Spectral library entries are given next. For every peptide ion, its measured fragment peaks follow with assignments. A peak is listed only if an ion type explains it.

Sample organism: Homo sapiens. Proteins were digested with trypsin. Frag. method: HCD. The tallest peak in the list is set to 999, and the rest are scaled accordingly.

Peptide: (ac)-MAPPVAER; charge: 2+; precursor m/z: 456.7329
141.102	119	internal AP-28
146.064	136	a1
158.092	14	y1-17
169.097	76	internal AP
169.134	55	internal PV-28
174.059	277	b1
175.119	111	y1
197.129	38	internal PV
245.096	60	b2
286.164	269	y5^2+
334.690	756	y6^2+
365.220	12	internal APPV
375.199	89	y3
474.268	101	y4
494.264	23	internal PPVAE
554.298	52	y5-17
571.321	999	y5
651.350	36	y6-17
668.373	585	y6
739.410	167	y7
How sure: very high

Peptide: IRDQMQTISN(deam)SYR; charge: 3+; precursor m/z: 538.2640
136.076	32	imm(Y)
175.119	95	y1
253.166	33	b2-17
270.192	15	b2
314.143	16	y5^2+
321.156	37	y2-17
338.182	42	y2
385.220	67	b3
425.215	477	y3
428.211	81	b7-18^2+
437.217	38	b7^2+
485.283	40	a4
496.255	15	b4-17
513.279	245	b4
522.232	25	y4-18
523.220	34	y4-17
540.242	238	y4
609.264	47	y5-18
610.253	47	y5-17
616.327	115	a5
627.275	999	y5
644.319	238	b5
740.358	147	y6
744.381	37	a6
772.380	144	b6
841.409	164	y7
845.431	81	a7
855.415	225	b7-18
873.424	186	b7
How sure: very high